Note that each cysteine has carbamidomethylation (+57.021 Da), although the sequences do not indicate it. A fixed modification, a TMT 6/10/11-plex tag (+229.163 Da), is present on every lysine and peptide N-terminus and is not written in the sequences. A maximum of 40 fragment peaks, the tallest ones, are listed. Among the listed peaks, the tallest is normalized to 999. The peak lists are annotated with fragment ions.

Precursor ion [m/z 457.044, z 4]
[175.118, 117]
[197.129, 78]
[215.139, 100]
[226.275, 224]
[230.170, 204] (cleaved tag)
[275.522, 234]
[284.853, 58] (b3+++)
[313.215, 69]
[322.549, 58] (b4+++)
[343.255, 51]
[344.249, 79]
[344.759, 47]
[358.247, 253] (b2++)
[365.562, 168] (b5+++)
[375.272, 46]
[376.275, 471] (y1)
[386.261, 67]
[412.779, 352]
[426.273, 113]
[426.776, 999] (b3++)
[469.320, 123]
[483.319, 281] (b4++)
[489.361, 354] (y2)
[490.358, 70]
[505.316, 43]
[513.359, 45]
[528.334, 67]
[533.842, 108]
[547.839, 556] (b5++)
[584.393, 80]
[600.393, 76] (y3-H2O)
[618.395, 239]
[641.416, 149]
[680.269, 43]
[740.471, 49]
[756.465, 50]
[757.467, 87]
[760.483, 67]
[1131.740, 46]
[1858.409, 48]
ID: KQHLEIELK (0.99)
Calculated monoisotopic mass: 1824.1442 Da; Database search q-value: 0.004; Order not shown by the fragments: K1-Q2, I6-E7

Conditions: Sampled organism(s): Homo sapiens. Sample details: strain: SaOS-2; material: osteosarcoma cells; tmt mix: MST4 overexpression and empty vector control, three replicates each. Proteolysis: trypsin. Which instrument and fragmentation? Orbitrap Fusion and HCD.